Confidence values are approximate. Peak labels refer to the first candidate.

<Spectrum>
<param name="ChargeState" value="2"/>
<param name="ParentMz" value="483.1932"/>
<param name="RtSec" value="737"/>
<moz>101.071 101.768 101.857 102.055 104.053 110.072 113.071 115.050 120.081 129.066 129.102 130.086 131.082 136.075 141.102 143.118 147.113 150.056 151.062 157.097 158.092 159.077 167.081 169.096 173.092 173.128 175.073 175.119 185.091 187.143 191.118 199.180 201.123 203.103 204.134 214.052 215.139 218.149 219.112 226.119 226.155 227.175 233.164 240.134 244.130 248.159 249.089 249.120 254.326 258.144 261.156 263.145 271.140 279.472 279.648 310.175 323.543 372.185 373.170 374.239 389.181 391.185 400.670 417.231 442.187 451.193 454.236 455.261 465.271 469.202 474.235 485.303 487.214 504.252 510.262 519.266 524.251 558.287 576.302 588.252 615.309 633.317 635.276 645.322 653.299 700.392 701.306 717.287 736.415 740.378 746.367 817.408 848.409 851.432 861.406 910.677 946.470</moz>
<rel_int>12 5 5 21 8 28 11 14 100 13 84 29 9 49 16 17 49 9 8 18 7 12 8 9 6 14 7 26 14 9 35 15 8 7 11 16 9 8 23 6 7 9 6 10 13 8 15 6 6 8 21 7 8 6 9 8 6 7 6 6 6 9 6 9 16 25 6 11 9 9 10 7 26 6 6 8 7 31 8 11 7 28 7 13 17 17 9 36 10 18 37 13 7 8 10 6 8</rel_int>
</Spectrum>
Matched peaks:
- imm. E, 102.055
- imm. M, 104.053
- y1-H2O+, 129.102
- y1-NH3+, 130.086
- imm. Y, 136.075
- y1+, 147.113
- b2-CH4SO+, 185.091
- b2+, 249.089
- y2+, 310.175
- precursor-CH4SO++, 451.193
- y4-CH4SO+, 524.251
- y4+, 588.252
- y5-CH4SO+, 653.299
- y5+, 717.287
Peptide call: TM(ox)EM(ox)MYK
How sure: 0.45
Runners-up: TM(ox)EMM(ox)YK 0.40
Observed mass: 964.372 Da

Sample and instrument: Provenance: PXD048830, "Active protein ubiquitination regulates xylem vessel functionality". The sample material stems from Arabidopsis thaliana. The sample: material: seedling; treatment: dexamethasone (DEX); dose: 10 uM; time: 6 h; medium: Murashige and Skoog medium; extract: ubiquitin remnant (K-ε-GG) peptide immunoprecipitation. The enzyme used for digestion was trypsin. Instrument used: Q Exactive Plus. Fragmentation used: HCD.